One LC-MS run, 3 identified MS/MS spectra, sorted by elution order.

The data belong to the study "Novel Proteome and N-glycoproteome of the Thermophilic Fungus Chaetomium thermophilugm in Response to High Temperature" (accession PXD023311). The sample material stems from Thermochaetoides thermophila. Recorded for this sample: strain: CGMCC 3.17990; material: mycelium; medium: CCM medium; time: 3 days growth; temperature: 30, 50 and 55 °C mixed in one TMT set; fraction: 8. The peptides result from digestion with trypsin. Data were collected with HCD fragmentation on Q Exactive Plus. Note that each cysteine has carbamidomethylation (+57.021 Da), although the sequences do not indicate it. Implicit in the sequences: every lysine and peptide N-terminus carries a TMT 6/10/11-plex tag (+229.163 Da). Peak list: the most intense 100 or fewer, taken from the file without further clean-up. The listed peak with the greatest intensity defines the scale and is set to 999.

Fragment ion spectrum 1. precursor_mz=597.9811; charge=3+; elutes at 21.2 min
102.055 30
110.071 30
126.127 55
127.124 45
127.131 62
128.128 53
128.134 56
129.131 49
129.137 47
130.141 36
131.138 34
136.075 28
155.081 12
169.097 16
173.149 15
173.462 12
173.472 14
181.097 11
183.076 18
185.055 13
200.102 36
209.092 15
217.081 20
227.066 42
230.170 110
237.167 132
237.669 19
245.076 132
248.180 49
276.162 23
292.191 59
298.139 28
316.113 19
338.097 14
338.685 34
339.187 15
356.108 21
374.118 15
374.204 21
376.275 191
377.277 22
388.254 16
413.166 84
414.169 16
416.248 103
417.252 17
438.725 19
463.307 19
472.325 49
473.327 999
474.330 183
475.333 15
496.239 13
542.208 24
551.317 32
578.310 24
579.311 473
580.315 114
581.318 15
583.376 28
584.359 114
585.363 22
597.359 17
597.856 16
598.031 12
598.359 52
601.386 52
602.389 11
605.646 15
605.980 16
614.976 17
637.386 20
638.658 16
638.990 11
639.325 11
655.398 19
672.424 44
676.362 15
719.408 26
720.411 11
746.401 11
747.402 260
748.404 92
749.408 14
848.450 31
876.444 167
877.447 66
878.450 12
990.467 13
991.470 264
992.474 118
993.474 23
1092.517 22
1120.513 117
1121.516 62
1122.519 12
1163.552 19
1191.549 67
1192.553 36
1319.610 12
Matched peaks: {"102.055": "immonium E", "126.127": "reporter ion", "127.124": "reporter ion", "127.131": "reporter ion", "128.128": "reporter ion", "128.134": "reporter ion", "129.131": "reporter ion", "129.137": "reporter ion", "130.141": "reporter ion", "131.138": "reporter ion", "136.075": "immonium Y", "169.097": "int(PA)", "200.102": "int(AQ)", "217.081": "int(ED-CO)", "227.066": "int(ED-H2O)", "230.170": "tag ion", "237.167": "y2^2", "237.669": "y2^2 13C", "245.076": "int(ED)", "298.139": "int(PAE)", "316.113": "int(AED)", "356.108": "int(EDE-H2O)", "374.118": "int(EDE)", "376.275": "y1", "377.277": "y1 13C", "388.254": "a1", "413.166": "int(PAED)", "414.169": "int(PAED) 13C", "416.248": "b1", "417.252": "b1 13C", "473.327": "y2", "474.330": "y2 13C", "475.333": "y2 13C2", "542.208": "int(PAEDE)", "551.317": "a2", "579.311": "b2", "580.315": "b2 13C", "581.318": "b2 13C2", "583.376": "y3-H2O", "584.359": "y3-NH3", "585.363": "y3-NH3 13C", "601.386": "y3", "602.389": "y3 13C", "655.398": "y4-NH3", "672.424": "y4", "676.362": "b3", "719.408": "a4", "720.411": "a4 13C", "747.402": "b4", "748.404": "b4 13C", "749.408": "b4 13C2", "848.450": "a5", "876.444": "b5", "877.447": "b5 13C", "878.450": "b5 13C2", "991.470": "b6", "992.474": "b6 13C", "993.474": "b6 13C2", "1092.517": "a7", "1120.513": "b7", "1121.516": "b7 13C", "1122.519": "b7 13C2", "1163.552": "a8", "1191.549": "b8", "1192.553": "b8 13C", "1319.610": "b9"}
First choice: WYPAEDEAQPK (99%)
Neutral mass: 1790.921 Da

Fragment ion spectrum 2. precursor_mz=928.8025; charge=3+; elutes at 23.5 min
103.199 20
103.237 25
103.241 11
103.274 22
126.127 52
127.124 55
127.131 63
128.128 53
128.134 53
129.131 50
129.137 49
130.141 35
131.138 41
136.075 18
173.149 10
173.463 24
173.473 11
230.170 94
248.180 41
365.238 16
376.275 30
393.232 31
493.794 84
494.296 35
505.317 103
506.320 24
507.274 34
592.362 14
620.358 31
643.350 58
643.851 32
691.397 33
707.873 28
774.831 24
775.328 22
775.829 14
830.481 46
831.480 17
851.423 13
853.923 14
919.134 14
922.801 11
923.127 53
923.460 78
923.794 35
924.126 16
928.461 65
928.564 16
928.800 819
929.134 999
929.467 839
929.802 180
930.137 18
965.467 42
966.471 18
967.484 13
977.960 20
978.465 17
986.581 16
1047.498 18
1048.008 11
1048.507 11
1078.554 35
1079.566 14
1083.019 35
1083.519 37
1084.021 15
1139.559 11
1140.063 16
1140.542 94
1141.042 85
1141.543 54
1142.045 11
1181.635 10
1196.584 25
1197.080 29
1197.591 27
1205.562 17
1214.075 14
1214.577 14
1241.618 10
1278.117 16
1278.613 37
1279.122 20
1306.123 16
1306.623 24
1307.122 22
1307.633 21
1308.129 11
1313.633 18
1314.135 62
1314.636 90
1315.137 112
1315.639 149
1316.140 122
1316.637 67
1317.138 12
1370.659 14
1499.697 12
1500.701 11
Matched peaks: {"126.127": "reporter ion", "127.124": "reporter ion", "127.131": "reporter ion", "128.128": "reporter ion", "128.134": "reporter ion", "129.131": "reporter ion", "129.137": "reporter ion", "130.141": "reporter ion", "131.138": "reporter ion", "136.075": "immonium Y", "230.170": "tag ion", "365.238": "a1", "376.275": "y1", "393.232": "b1", "493.794": "y6^2", "494.296": "y6^2 13C", "505.317": "y2", "506.320": "y2 13C", "507.274": "b2", "592.362": "a3", "620.358": "b3", "643.350": "y9^2", "643.851": "y9^2 13C", "691.397": "b4", "707.873": "y10^2", "830.481": "y5", "831.480": "y5 13C", "851.423": "b5", "853.923": "y12^2", "922.801": "precursor-H2O^3", "923.127": "precursor-NH3^3", "923.460": "precursor-NH3^3 13C", "923.794": "precursor-NH3^3 13C2", "924.126": "precursor-NH3^3 13C3", "928.800": "precursor^3", "929.134": "precursor^3 13C", "929.467": "precursor^3 13C2", "929.802": "precursor^3 13C3", "965.467": "b6", "966.471": "b6 13C", "977.960": "b14^2", "978.465": "b14^2 13C", "986.581": "y6", "1047.498": "y15^2", "1048.008": "y15^2 13C", "1048.507": "y15^2 13C2", "1078.554": "b7", "1079.566": "b7 13C", "1083.019": "b16^2", "1083.519": "b16^2 13C", "1084.021": "b16^2 13C2", "1139.559": "y17^2", "1140.063": "y17^2 13C", "1140.542": "b17^2", "1141.042": "b17^2 13C", "1141.543": "b17^2 13C2", "1142.045": "b17^2 13C3", "1181.635": "y8-NH3", "1196.584": "y18^2", "1197.080": "y18^2 13C", "1197.591": "y18^2 13C2", "1241.618": "b8", "1370.659": "b9", "1499.697": "b10", "1500.701": "b10 13C"}
First choice: YNLACNIYEESPDRPLDEK (99%)
Neutral mass: 2783.386 Da

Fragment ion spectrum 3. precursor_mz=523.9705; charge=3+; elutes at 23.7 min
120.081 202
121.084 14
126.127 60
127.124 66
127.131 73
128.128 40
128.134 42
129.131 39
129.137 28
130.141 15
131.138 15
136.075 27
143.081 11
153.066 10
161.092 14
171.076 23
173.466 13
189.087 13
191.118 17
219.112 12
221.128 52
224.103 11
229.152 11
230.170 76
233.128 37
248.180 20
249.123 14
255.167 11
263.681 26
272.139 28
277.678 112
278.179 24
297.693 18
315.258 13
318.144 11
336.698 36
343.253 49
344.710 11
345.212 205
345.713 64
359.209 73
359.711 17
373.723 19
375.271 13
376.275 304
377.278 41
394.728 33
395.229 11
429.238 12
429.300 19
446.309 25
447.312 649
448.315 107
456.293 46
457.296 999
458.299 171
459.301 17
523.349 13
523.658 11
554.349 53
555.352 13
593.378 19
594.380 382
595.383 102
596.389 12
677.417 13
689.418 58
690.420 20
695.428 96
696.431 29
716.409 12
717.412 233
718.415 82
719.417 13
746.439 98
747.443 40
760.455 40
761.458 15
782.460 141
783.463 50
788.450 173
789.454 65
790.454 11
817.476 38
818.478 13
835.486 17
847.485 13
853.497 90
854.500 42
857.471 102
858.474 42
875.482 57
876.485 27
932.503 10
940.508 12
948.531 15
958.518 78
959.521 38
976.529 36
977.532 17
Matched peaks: {"120.081": "immonium F", "121.084": "immonium F 13C", "126.127": "reporter ion", "127.124": "reporter ion", "127.131": "reporter ion", "128.128": "reporter ion", "128.134": "reporter ion", "129.131": "reporter ion", "129.137": "reporter ion", "130.141": "reporter ion", "131.138": "reporter ion", "136.075": "immonium Y", "161.092": "int(ST-CO)", "171.076": "int(ST-H2O)", "189.087": "int(ST)", "191.118": "int(FA-CO)", "219.112": "int(FA)", "221.128": "int(TF-CO)", "230.170": "tag ion", "249.123": "int(TF)", "297.693": "y3^2", "315.258": "a1", "343.253": "b1", "376.275": "y1", "377.278": "y1 13C", "429.300": "a2", "447.312": "y2", "448.315": "y2 13C", "457.296": "b2", "458.299": "b2 13C", "459.301": "b2 13C2", "554.349": "b3", "555.352": "b3 13C", "594.380": "y3", "595.383": "y3 13C", "596.389": "y3 13C2", "677.417": "y4-H2O", "689.418": "a4", "690.420": "a4 13C", "695.428": "y4", "696.431": "y4 13C", "717.412": "b4", "718.415": "b4 13C", "719.417": "b4 13C2", "760.455": "a5", "761.458": "a5 13C", "782.460": "y5", "783.463": "y5 13C", "788.450": "b5", "789.454": "b5 13C", "790.454": "b5 13C2", "835.486": "y6-H2O", "847.485": "a6", "853.497": "y6", "854.500": "y6 13C", "857.471": "b6-H2O", "858.474": "b6-H2O 13C", "875.482": "b6", "876.485": "b6 13C", "948.531": "a7", "958.518": "b7-H2O", "959.521": "b7-H2O 13C", "976.529": "b7", "977.532": "b7 13C"}
First choice: LNPYASTFAK (99%)
Neutral mass: 1568.890 Da